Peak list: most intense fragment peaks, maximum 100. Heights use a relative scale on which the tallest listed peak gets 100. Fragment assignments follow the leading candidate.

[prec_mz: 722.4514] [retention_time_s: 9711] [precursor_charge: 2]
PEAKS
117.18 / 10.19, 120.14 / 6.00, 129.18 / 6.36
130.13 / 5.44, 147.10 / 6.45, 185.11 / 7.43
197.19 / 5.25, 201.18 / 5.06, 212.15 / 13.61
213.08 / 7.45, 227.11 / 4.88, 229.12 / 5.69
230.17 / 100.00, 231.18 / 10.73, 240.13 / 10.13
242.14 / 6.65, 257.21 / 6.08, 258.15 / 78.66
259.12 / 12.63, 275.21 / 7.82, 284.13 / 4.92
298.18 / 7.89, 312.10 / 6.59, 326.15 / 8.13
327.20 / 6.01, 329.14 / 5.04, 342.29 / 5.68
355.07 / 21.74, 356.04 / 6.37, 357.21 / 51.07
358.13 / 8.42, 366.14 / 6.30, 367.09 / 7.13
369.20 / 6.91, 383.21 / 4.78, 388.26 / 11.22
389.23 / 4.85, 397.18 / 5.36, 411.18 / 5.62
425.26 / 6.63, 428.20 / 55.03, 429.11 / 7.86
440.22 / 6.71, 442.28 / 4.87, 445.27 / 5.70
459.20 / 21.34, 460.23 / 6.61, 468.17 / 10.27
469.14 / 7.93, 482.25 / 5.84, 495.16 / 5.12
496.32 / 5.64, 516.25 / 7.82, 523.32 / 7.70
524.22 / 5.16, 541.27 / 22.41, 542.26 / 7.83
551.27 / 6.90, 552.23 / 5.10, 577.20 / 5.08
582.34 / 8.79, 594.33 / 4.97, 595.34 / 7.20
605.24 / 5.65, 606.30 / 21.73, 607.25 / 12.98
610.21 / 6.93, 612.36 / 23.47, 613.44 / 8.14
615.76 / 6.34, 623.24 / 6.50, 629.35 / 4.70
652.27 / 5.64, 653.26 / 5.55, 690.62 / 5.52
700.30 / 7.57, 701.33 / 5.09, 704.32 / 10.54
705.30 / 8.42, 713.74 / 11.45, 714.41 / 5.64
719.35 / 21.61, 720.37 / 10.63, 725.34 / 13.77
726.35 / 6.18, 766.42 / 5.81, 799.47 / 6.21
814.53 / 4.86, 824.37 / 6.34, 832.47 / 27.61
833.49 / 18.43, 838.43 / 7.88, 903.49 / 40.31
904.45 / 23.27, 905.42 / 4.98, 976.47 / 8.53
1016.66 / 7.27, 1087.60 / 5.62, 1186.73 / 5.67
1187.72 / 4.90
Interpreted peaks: y1 = 147.10 | y2 = 275.21 | y3 = 388.26 | y4 = 459.20 | y5 = 606.30 | y6 = 719.35 | y7 = 832.47 | y8 = 903.49 | y9 = 1016.66 | y10 = 1087.60 | y11 = 1186.73 | b2 = 258.15 | b3 = 357.21 | b4 = 428.20 | b5 = 541.27 | b6 = 612.36 | b7 = 725.34 | b8 = 838.43 | y2-H2O = 257.21 | y4-NH3 = 442.28 | b2-H2O = 240.13 | b5-H2O = 523.32 | b6-H2O = 594.33 | a2 = 230.17 | a3 = 329.14 | imm F = 120.14 | b3 isotope = 358.13 | b4 isotope = 429.11 | y4 isotope = 460.23 | b5 isotope = 542.26 | b6 isotope = 613.44 | y6 isotope = 720.37 | b7 isotope = 726.35 | y7 isotope = 833.49 | y8 isotope = 904.45 | y11 isotope = 1187.72
Best candidate: [+57.0215]-SLVALALIFAIQK
Probability correct: 70%
Other possibilities: anything else 30%

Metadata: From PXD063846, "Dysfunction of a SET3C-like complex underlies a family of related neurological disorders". The sample material stems from Mus musculus. Conditions of this sample: material: cells; treatment: bait: wild-type EGFP-ANKRD11. Proteins were proteolysed with trypsin. How were the ions fragmented? By HCD. Fragment m/z values are accurate only to about 0.5.